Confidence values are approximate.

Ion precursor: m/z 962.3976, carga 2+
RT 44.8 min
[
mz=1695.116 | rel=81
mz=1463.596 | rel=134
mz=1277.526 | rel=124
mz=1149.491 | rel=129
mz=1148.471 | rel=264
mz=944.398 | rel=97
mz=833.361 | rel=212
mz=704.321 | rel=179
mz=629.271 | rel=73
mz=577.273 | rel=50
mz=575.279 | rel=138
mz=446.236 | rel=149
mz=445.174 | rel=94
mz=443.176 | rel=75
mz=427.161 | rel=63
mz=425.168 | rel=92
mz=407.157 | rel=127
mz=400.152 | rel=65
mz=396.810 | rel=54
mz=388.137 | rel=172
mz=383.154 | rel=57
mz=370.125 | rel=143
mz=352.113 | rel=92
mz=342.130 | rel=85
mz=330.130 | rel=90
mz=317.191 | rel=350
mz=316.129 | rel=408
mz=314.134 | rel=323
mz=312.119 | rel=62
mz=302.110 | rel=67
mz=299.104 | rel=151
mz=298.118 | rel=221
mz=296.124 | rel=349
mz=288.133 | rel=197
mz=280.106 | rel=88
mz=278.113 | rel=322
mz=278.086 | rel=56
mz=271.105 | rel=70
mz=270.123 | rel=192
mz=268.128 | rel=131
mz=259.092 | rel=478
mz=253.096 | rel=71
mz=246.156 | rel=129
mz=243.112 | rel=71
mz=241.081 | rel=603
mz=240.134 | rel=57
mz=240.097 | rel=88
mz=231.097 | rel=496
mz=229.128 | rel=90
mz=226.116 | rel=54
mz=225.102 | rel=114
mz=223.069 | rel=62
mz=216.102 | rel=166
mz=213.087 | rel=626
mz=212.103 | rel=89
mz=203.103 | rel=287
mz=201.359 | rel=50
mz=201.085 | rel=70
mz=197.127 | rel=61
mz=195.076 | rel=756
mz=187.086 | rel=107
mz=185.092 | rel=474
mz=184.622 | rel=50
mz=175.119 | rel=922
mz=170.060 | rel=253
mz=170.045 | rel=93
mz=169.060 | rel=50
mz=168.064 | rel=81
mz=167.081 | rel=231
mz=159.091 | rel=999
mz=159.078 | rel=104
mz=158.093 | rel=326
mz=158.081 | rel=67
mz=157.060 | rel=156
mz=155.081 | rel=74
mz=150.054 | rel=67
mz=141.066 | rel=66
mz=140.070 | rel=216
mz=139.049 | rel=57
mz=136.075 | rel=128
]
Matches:
1. ETTEWEWEEEEEAAR, 99%
PTMs: none | Elemental formula: C82H114N20O34 | Precursor mass error: +0.0 ppm | Observed mass: 1922.781 Da | Order not shown by the fragments: E1-T2, T3-E4, W7-E8
Ions assigned:
  175.119 y1
  246.156 y2
  317.191 y3
  446.236 y4
  575.279 y5
  704.321 y6
  833.361 y7
  1148.471 y9
  1277.526 y10
  1463.596 y11
  231.097 b2
  158.093 y1-NH3
  229.128 y2-NH3
  944.398 y8-H2O
  213.087 b2-H2O
  314.134 b3-H2O
  443.176 b4-H2O
  203.103 a2
  201.085 int EA
  241.081 int EE-H2O
  259.092 int EE
  288.133 int EW-CO
  298.118 int EW-H2O
  312.119 int EEA-H2O
  316.129 int EW
  330.130 int EEA
  370.125 int EEE-H2O
  388.137 int EEE
  427.161 int EWE-H2O
  445.174 int EWE
  159.091 imm(W)

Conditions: The digest was prepared with trypsin. Fragmentation: HCD.